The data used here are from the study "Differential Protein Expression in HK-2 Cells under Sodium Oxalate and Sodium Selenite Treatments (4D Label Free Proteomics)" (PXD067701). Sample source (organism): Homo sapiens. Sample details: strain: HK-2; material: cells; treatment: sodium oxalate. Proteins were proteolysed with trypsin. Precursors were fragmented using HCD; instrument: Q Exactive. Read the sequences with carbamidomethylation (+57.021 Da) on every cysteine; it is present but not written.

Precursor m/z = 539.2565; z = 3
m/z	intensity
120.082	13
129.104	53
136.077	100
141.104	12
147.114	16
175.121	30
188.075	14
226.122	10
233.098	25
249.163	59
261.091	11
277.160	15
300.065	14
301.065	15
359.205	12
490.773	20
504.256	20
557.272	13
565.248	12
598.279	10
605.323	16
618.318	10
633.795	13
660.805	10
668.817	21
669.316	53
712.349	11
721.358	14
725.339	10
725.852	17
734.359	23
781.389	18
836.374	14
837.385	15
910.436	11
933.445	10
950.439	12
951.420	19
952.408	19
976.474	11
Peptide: MEELHNQEMQK(+43.01)R (good)
PTMs: carbamylation on K11
Formula: C64H106N22O23S2
Precursor error: +14.5 ppm
Explained intensity: 23%
Cleavages seen: 6 of 11
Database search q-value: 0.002
Measured neutral mass: 1614.748 Da
Matched peaks: 175.12 -> y(1) +R; 605.32 -> y(4) +MQK(+43.01); 734.36 -> y(5) +E; 976.47 -> y(7) +NQ; 557.27 -> y(8) 2+ +H; 261.09 -> b(2) +ME; 669.32 -> y(10)-H2O 2+; 233.10 -> a(2)